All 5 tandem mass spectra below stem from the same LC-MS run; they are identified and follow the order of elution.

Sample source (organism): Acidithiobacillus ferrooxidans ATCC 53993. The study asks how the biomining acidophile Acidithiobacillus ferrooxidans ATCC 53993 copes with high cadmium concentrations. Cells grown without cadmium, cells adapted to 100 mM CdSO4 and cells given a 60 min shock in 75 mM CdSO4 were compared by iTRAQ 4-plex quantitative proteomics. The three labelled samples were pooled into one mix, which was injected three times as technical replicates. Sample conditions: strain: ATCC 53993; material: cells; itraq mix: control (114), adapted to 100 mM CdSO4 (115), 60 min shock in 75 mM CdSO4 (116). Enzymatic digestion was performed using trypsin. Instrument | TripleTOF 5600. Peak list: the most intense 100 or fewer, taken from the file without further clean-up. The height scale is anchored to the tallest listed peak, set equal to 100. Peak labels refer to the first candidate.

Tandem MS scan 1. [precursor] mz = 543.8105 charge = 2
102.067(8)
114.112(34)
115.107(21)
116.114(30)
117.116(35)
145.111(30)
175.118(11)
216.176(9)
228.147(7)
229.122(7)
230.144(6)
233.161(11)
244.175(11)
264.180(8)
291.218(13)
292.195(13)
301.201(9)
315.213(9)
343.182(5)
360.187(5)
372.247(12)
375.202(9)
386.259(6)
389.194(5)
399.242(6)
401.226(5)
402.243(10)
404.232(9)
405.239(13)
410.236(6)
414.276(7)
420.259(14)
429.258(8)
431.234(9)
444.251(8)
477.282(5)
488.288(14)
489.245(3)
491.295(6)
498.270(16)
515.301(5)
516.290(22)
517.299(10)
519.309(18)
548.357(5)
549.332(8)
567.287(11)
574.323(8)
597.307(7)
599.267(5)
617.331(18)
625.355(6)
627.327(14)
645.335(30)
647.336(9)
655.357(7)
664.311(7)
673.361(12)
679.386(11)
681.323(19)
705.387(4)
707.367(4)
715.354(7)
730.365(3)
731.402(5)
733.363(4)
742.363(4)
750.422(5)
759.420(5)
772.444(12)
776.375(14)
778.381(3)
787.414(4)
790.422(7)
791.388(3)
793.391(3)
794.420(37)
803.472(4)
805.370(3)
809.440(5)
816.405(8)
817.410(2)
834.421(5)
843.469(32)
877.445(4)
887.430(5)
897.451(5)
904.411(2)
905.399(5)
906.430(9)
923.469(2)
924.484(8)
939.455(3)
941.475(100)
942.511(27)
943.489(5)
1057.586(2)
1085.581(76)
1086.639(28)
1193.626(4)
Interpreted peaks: 117.116 = reporter ion | 114.112 = reporter ion | 843.469 = y8 | 116.114 = reporter ion | 1086.639 = p | 115.107 = reporter ion | 772.444 = y7 | 673.361 = y6 | 175.118 = y1 | 244.175 = b1 | 431.234 = y4 | 315.213 = b2 | 655.357 = y6-H2O | 414.276 = b3
Candidates: {"[+144.1021]-VAVEIAQGR": "90%"}
Order not fixed by the main ion series: E4-I5, A6-G8

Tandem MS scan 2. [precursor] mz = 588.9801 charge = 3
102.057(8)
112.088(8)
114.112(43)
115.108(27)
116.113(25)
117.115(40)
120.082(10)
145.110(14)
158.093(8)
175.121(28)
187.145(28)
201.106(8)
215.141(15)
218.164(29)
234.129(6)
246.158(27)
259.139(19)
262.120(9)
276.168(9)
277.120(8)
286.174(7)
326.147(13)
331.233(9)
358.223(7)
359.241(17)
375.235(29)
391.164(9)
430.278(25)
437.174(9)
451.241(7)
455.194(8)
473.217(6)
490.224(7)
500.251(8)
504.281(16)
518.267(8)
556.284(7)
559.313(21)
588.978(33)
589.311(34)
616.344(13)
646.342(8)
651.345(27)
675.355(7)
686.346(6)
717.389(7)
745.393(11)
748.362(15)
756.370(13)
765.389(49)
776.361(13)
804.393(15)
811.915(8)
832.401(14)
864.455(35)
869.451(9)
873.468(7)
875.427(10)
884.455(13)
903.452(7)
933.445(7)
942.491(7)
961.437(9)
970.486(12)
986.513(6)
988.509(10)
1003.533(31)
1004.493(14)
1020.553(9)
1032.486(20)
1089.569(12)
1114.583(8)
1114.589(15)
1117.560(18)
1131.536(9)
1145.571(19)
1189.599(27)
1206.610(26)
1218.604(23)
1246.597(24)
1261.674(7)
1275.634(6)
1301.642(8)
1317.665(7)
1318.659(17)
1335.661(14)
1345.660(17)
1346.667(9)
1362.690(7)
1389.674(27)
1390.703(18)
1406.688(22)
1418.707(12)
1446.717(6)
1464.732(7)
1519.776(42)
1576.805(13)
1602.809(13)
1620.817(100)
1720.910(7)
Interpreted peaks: 765.389 = y6 | 114.112 = reporter ion | 1519.776 = y13 | 117.115 = reporter ion | 864.455 = y7 | 1003.533 = y8-NH3 | 375.235 = y3 | 218.164 = a1 | 175.121 = y1 | 115.108 = reporter ion | 246.158 = b1 | 651.345 = y5 | 1189.599 = y10-NH3 | 1389.674 = y12-NH3 | 1206.610 = y10 | 430.278 = b3 | 116.113 = reporter ion | 1406.688 = y12 | 559.313 = b4 | 259.139 = y2-NH3 | 1390.703 = b11 | 359.241 = b2 | 1318.659 = y11-NH3 | 504.281 = y4 | 748.362 = y6-NH3 | 1114.589 = b9 | 145.110 = whole tag | 1335.661 = y11 | 884.455 = b7-NH3 | 616.344 = b5 | 745.393 = b6 | 120.082 = imm. F | 276.168 = y2 | 262.120 = int. NF | 1020.553 = y8 | 391.164 = int. NFE | 277.120 = int. FE | 158.093 = y1-NH3 | 1317.665 = y11-H2O | 451.241 = b7++ | 1261.674 = b10 | 717.389 = a6
Candidates: {"[+144.1021]-TLAEGERVNFEVTR": "99%"}
Order not fixed by the main ion series: none

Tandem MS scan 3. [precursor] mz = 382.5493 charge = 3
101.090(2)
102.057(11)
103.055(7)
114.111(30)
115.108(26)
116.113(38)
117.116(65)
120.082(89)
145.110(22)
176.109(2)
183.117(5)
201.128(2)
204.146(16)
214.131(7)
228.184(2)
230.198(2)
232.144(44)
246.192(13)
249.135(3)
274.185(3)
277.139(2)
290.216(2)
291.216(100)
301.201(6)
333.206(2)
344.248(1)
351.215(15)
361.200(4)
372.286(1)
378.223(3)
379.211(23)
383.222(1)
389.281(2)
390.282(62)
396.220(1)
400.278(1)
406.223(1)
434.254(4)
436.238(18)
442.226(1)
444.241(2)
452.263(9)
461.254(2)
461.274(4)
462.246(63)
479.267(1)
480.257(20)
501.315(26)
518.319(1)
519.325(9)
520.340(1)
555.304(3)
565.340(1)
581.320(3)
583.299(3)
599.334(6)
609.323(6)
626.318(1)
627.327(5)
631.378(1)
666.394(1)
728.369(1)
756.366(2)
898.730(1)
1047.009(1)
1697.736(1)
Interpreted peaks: 291.216 = y1 | 120.082 = imm. F | 117.116 = reporter ion | 462.246 = b3-H2O | 390.282 = y2 | 232.144 = b1 | 116.113 = reporter ion | 114.111 = reporter ion | 115.108 = reporter ion | 501.315 = y3-H2O | 379.211 = b2 | 145.110 = whole tag | 480.257 = b3 | 204.146 = a1 | 351.215 = a2 | 519.325 = y3 | 452.263 = a3 | 599.334 = a4 | 609.323 = b4-H2O | 627.327 = b4 | 361.200 = b2-H2O | 274.185 = y1-NH3 | 756.366 = b5 | 666.394 = y4 | 728.369 = a5
Candidates: {"[+144.1021]-SFTFEVK[+144.1021]": "99%"}
Order not fixed by the main ion series: none

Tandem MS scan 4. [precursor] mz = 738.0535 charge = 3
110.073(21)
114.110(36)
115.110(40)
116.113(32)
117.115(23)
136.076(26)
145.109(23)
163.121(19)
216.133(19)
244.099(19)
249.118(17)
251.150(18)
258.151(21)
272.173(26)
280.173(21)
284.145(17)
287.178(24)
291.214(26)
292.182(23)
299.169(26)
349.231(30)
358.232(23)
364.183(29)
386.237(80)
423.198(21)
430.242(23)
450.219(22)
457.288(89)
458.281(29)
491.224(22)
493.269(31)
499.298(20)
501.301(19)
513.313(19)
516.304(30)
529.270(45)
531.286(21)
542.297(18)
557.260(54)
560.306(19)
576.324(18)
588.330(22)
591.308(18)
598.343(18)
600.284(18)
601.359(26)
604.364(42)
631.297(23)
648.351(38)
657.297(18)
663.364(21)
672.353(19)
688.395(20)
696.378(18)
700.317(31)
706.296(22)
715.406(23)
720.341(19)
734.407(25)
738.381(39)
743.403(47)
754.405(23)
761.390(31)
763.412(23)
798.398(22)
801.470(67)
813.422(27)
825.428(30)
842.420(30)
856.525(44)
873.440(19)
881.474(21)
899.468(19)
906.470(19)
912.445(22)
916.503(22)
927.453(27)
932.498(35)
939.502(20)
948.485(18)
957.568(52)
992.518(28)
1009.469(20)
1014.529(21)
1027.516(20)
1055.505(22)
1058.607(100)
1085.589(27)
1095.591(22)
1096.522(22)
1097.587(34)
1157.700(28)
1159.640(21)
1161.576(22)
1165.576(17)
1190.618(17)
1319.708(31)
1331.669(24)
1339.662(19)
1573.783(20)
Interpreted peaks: 1058.607 = y9 | 557.260 = b4 | 957.568 = y8 | 743.403 = y13++ | 856.525 = y7 | 115.110 = reporter ion | 114.110 = reporter ion | 116.113 = reporter ion | 516.304 = y4 | 364.183 = b6++ | 1157.700 = y10 | 927.453 = b8 | 734.407 = y13-H2O++ | 763.412 = y14-NH3++ | 117.115 = reporter ion | 145.109 = whole tag | 798.398 = b7 | 916.503 = y17-H2O++ | 1055.505 = b9 | 663.364 = b6-CH4SO | 110.073 = imm. H | 1339.662 = b12-NH3
Candidates: {"[+144.1021]-M[+15.9949]AGHLGAEQVTTLNLELVR": "99%"}
Order not fixed by the main ion series: M1-H4, L5-G6, L13-L15, E16-R19

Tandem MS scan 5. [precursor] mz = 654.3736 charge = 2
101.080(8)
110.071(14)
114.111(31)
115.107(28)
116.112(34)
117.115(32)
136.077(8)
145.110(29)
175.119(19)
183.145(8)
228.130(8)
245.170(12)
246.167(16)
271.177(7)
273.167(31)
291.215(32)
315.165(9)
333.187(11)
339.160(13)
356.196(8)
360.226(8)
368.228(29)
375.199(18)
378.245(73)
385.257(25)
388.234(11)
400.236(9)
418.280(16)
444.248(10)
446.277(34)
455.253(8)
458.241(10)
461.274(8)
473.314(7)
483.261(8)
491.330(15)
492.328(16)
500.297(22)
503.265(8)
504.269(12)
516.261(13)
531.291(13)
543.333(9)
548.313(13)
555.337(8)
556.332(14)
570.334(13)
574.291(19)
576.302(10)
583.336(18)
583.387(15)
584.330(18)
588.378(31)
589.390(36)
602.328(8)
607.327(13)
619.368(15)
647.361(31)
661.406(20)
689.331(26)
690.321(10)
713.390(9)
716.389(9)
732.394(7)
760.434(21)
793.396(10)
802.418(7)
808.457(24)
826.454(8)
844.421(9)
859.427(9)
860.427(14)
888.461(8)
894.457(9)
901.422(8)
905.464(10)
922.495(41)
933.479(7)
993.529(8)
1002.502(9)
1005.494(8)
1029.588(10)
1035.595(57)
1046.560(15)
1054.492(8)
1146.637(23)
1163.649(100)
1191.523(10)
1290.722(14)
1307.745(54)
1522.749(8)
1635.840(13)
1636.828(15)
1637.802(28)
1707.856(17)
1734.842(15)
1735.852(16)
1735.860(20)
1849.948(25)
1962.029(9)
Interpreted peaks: 1035.595 = y8 | 922.495 = y7 | 116.112 = reporter ion | 117.115 = reporter ion | 114.111 = reporter ion | 647.361 = b4 | 273.167 = b1 | 368.228 = y3-NH3 | 145.110 = whole tag | 115.107 = reporter ion | 385.257 = y3 | 808.457 = y6 | 500.297 = b3 | 760.434 = b5 | 661.406 = y5 | 175.119 = y1 | 375.199 = int. LNF | 619.368 = a4 | 531.291 = y4-NH3 | 548.313 = y4 | 245.170 = a1 | 483.261 = b3-NH3 | 136.077 = imm. Y | 271.177 = y2-NH3
Candidates: {"[+144.1021]-QLNFLYPLR": "99%"}
Order not fixed by the main ion series: P7-L8